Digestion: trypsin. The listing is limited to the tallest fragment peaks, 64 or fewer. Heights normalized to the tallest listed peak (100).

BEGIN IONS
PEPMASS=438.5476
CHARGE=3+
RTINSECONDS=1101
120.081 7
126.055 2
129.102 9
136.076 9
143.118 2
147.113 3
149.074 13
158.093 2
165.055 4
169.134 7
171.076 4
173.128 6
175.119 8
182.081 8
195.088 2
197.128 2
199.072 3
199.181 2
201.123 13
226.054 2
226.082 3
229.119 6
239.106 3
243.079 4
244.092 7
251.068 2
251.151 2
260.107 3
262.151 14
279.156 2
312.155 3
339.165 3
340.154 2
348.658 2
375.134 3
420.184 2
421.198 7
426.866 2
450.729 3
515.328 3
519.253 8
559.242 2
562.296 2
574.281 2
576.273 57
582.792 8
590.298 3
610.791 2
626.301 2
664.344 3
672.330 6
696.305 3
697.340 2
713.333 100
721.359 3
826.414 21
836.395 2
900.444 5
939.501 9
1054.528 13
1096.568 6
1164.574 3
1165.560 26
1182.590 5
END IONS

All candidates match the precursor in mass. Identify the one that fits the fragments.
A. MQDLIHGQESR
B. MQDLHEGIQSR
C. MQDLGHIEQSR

MQDLIHGQESR, option A.

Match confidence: 99%
What each peak is:
158.093	y1-NH3
175.119	y1
195.088	internal HG
201.123	internal DL-CO
229.119	internal DL
243.079	b2-NH3
244.092	internal QD
251.151	internal IH
260.107	b2
262.151	y2
348.658	y6-NH3++
375.134	b3
519.253	y4
559.242	y5-NH3
576.273	y5
582.792	y10-H2O++
696.305	y6-NH3
713.333	y6
826.414	y7
939.501	y8
1054.528	y9
1164.574	y10-H2O
1165.560	y10-NH3
1182.590	y10